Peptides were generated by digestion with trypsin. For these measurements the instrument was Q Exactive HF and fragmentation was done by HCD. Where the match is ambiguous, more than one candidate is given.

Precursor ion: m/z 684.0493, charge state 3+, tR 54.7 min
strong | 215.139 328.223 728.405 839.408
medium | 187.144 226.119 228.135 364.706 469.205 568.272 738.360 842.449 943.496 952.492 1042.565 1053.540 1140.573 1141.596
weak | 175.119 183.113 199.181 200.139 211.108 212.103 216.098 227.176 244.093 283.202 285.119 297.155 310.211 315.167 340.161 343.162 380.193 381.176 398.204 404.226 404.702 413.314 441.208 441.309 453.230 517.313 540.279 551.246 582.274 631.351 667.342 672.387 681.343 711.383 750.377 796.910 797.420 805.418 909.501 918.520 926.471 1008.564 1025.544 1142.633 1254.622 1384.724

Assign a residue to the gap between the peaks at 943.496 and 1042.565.
Between the peaks lies a gap of 99.069, matching valine (V), for which the residue mass is 99.068.

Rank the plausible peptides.
TLLLPQNEVVTNPNLTQR 99%

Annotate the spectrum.
  175.119 y1
  187.144 a2
  199.181 int LL-CO
  212.103 int NP
  215.139 b2
  216.098 int TN
  226.119 int PQ
  227.176 int LL
  244.093 int NE
  310.211 b3-H2O
  328.223 b3
  340.161 int PQN
  343.162 int NEV
  364.706 y6++
  404.226 y3
  413.314 a4
  441.309 b4
  469.205 int PQNE
  517.313 y4
  568.272 int PQNEV
  631.351 y5
  667.342 int PQNEVV
  711.383 y6-NH3
  728.405 y6
  796.910 y14-NH3++
  805.418 y14++
  842.449 y7
  909.501 b8
  926.471 y8-NH3
  943.496 y8
  1025.544 y9-NH3
  1042.565 y9
  1384.724 y12
Probable co-eluting peptide: LNSTITGVEMFR, charge 2, m/z 684.35; its peaks: b2 228.135, b3 315.167, y3 453.230, y4 582.274, y5 681.343, y6 738.360, y7 839.408, y8 952.492, y9 1053.540, y10 1140.573, y11 1254.622